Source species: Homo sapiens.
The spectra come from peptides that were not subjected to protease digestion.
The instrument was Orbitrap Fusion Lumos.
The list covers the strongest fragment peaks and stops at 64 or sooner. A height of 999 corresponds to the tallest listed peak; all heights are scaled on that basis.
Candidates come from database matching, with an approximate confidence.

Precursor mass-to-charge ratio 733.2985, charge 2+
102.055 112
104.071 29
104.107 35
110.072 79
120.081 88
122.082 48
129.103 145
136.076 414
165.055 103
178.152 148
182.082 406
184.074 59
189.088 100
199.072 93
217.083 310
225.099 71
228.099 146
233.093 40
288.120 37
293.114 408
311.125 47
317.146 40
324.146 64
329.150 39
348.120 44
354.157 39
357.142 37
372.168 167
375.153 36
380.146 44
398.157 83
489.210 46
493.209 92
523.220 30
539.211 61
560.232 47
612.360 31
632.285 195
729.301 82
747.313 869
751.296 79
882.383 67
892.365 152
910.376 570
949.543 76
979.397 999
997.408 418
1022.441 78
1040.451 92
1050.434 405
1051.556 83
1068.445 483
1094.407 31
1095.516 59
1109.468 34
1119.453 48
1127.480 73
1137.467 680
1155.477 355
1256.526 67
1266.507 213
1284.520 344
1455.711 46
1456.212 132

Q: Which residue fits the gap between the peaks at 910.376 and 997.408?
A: Peak-to-peak difference 87.032; matches serine (S), residue mass 87.032.

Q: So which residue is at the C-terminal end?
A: It is tyrosine (Y).

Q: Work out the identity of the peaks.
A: y1 +Y (182.082), y2 +E (311.125), y3 +S (398.157), b2 +HS (225.099), b3 +F (372.168), b5 +PY (632.285), b6 +D (747.313), b7 +Y (910.376), b8 +S (997.408), b9 +A (1068.445), b10 +S (1155.477), b11 +E (1284.520), y2-H2O (293.114), y3-H2O (380.146), b3-H2O (354.157), b6-H2O (729.301), b7-H2O (892.365), b8-H2O (979.397), b9-H2O (1050.434), b10-H2O (1137.467), b11-H2O (1266.507), a7 (882.383), a9 (1040.451), a10 (1127.480), a11 (1256.526), internal SE-CO (189.088), internal SE-H2O (199.072), internal SE (217.083), internal ASE (288.120), internal SASE (375.153), internal FPYD (523.220), immonium E (102.055), immonium H (110.072), immonium F (120.081), immonium Y (136.076)

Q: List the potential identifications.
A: HSFPYDYSASEY
Estimated probability: 99%

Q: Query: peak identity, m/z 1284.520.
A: m/z 1284.520 is due to b11, that is, the first 11 residues (HSFPYDYSASE), charge 1+.

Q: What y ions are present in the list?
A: y1, y2 and y3.

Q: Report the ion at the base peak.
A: The signal at m/z 979.397 is annotated b8-H2O: the first 8 residues (HSFPYDYS), charge 1+ after loss of water.